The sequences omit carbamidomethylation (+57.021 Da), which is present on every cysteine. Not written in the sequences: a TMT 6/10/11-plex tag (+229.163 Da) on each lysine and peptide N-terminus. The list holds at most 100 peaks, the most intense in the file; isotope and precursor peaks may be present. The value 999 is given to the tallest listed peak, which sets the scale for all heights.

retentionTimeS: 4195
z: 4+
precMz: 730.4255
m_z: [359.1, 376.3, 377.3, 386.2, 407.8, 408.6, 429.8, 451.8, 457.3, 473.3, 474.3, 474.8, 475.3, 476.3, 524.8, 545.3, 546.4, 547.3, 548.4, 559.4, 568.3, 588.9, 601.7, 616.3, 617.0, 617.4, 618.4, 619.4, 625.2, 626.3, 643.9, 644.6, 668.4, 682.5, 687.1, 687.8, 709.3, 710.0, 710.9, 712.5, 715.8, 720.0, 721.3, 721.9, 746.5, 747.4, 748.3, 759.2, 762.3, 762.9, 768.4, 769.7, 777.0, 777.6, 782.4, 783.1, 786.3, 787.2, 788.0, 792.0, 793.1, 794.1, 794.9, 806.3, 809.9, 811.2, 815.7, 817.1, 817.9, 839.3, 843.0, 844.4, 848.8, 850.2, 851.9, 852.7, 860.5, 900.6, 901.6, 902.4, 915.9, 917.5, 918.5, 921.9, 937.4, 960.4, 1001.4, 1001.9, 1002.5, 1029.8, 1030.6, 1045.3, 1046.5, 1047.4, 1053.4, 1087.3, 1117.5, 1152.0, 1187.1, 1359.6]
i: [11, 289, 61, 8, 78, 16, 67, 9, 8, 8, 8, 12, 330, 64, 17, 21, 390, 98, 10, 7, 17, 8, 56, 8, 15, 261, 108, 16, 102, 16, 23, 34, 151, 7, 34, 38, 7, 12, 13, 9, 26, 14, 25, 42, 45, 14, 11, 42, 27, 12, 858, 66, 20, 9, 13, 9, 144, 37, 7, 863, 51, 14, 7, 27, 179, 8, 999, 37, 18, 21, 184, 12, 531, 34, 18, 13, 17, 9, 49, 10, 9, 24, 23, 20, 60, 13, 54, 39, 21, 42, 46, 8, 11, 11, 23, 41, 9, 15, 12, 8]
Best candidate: RVTIN[Deamidated]KDTTTIVAEGNEAAVK (95%)
Elemental formula: C118[13C]12H223N30[15N]3O41; Mass error: +1.2 ppm; Matched intensity: 75%; Bonds covered: 10 of 20; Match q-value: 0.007; Measured neutral mass: 2917.673 Da; Residues whose order the peaks leave open: R1-N5, K6-D7, T8-V12, G15-N16
Peaks accounted for: 376.3 (y1) | 475.3 (y2) | 546.4 (y3) | 617.4 (y4) | 746.5 (y5) | 917.5 (y7) | 817.1 (y14^2) | 1053.4 (y16^2) | 407.8 (b5^2) | 643.9 (b7^2) | 901.6 (b12^2) | 625.2 (b13^3) | 668.4 (b14^3) | 1087.3 (b16^2) | 768.4 (b17^3) | 792.0 (b18^3) | 815.7 (b19^3) | 848.8 (b20^3) | 809.9 (b19-NH3^3 or b19-H2O^3) | 377.3 (y1 isotope) | 476.3 (y2 isotope) | 547.3 (y3 isotope) | 618.4 (y4 isotope) | 747.4 (y5 isotope)

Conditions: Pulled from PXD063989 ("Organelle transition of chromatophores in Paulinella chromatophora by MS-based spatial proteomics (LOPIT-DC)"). Taxon: Paulinella chromatophora. Spatial proteomics (LOPIT-DC) of the amoeba Paulinella chromatophora to map protein localisation, including the recently acquired photosynthetic chromatophore organelle. Four independent cultures were lysed and fractionated by differential ultracentrifugation into 10 fractions plus whole cell lysate, which were TMT-labelled and pooled per replicate. Experimental condition: material: cells; channels: 10 differential centrifugation fractions plus whole cell lysate. The peptides result from digestion with trypsin. Setup: Orbitrap Fusion Lumos, CID. Fragment masses are of low resolution, good to about 0.5 m/z.